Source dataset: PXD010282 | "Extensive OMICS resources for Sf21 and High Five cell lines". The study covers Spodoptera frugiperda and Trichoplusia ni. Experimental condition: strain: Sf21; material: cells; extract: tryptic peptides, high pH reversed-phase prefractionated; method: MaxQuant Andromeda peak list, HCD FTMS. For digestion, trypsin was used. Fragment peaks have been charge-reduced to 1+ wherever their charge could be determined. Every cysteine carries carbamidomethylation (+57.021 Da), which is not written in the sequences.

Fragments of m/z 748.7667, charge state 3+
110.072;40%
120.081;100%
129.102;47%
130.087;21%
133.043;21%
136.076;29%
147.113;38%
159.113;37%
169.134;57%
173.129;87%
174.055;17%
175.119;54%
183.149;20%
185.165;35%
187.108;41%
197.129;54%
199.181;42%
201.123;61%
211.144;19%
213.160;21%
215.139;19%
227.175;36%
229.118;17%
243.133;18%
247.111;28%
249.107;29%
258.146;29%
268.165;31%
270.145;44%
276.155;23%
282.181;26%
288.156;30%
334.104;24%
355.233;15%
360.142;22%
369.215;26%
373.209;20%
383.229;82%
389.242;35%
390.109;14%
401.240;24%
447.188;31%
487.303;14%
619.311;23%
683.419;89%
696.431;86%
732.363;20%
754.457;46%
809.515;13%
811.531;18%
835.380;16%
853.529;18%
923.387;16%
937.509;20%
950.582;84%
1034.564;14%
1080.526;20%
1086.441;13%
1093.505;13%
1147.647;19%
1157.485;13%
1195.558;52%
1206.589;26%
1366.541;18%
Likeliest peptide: LVASTHLQSPLFPVAPVALQR
Probability correct: 99%
Modified residues: none; Chemical formula: C104H170N28O27; Monoisotopic mass: 2243.2790 Da; Intensity explained: 30%; Measured neutral mass: 2243.278 Da; Order not shown by the fragments: L1-V2, A3-S9, P16-V17, A18-Q20
Fragment assignments:
110.072	imm. H
120.081	imm. F
175.119	y1+
185.165	a2+
213.160	b2+
258.146	internal-VAS
268.165	internal-PVA
369.215	y7-NH3++
487.303	y4+
683.419	y6+
754.457	y7+
853.529	y8+
937.509	b9+
950.582	y9+
1034.564	b10+
1147.647	b11+